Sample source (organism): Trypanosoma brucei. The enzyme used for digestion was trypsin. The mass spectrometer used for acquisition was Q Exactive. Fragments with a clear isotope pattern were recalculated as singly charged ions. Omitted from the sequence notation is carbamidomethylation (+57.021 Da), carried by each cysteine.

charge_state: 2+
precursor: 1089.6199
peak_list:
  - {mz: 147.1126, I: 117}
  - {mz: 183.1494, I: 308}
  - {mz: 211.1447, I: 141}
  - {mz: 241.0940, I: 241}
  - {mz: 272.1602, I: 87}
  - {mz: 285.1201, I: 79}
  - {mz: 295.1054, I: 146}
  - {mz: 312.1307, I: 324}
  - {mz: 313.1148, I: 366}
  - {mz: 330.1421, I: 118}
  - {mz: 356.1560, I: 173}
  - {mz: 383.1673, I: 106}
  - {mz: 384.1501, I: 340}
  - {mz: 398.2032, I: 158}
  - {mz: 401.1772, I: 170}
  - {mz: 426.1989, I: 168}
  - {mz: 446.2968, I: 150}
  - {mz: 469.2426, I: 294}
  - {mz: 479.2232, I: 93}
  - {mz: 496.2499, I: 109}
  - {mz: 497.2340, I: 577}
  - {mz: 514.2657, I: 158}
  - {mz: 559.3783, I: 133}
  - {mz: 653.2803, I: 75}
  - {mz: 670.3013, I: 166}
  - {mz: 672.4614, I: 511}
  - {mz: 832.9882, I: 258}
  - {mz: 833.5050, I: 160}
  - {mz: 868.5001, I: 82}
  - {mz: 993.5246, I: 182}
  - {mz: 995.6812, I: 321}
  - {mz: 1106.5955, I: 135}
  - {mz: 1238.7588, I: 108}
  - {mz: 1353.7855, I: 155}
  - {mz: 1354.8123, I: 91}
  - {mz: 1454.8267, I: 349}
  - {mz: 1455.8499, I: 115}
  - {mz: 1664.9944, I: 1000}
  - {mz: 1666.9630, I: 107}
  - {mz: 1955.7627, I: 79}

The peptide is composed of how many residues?
Number of residues: 21.

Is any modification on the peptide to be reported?
No, there is none to report.

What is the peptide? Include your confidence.
GNSALAPITDENPLIIISVLK, probability 0.98

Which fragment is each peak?
y15 at 1664.99; b6-NH3 at 497.23; y6 at 672.46; b4-NH3 at 313.11; y13 at 1454.83; b4-H2O at 312.13; y9 at 995.68; int PI-CO at 183.15; y15(2+) at 832.99; b3-H2O at 241.09; b5-NH3 at 426.20; int PITDEN at 670.30; b6 at 514.27; y12 at 1353.79; y4 at 446.30; int PI at 211.14; y5 at 559.38; b4 at 330.14; y1 at 147.11; b6-H2O at 496.25; y11 at 1238.76; int SAL at 272.16; y16(2+) at 868.50

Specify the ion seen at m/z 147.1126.
The peak at m/z 147.1126 is the ion y1, which here means the last residue (K), charge 1+.

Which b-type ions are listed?
b4 and b6.

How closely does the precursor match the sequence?
Calculated m/z: 1089.6226; error: -2.5 ppm.